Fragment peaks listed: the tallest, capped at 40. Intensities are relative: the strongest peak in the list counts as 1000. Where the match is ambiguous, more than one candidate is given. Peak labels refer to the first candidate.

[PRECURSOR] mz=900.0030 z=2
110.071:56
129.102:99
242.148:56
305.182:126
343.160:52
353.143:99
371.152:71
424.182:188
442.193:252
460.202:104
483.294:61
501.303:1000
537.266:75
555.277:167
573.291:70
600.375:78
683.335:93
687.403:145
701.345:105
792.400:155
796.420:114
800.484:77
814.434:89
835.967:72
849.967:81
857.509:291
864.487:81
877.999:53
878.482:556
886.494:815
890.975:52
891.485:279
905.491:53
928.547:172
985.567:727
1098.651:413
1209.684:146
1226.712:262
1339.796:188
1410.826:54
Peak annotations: 501.303 -> y5, 985.567 -> y11, 1098.651 -> y12, 857.509 -> y9, 891.485 -> prec-17^2, 1226.712 -> y13, 442.193 -> b5-18, 1339.796 -> y14, 928.547 -> y10, 555.277 -> b6-18, 1209.684 -> y13-17, 687.403 -> y7, 305.182 -> y3, 796.420 -> b8-18, 701.345 -> b7, 460.202 -> b5, 129.102 -> y1-18, 683.335 -> b7-18, 814.434 -> b8, 600.375 -> y6, 800.484 -> y8, 371.152 -> b4-18, 573.291 -> b6, 483.294 -> y5-18, 242.148 -> int. LQ, 1410.826 -> y15
Shortlist:
  EGTTALQLGAGLSVPVGTK [0.99]
Modifications: none
Precursor mass error: +4.3 ppm
Explained intensity: 69%
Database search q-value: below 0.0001
Order not shown by the fragments: E1-T4, P15-V16, G17-K19

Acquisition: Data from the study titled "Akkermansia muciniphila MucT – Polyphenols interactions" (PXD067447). The sample originates from Akkermansia muciniphila ATCC BAA-835. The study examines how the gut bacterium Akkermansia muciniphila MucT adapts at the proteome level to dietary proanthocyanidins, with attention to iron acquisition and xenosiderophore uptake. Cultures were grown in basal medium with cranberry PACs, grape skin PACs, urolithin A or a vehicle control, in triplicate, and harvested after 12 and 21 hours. Cell pellets lysed by sonication in Tris buffer, proteins reduced, alkylated and trypsin digested; peptides analysed by nanoLC-MS/MS on an nLC1000 with an Orbitrap Exploris 480. Conditions of this sample: strain: MucT (ATCC BAA-835); material: cells; medium: basal medium; treatment: vehicle control; time: 21 h. Protease used: trypsin. Fragmentation was carried out by HCD, with Orbitrap Exploris 480 as the instrument.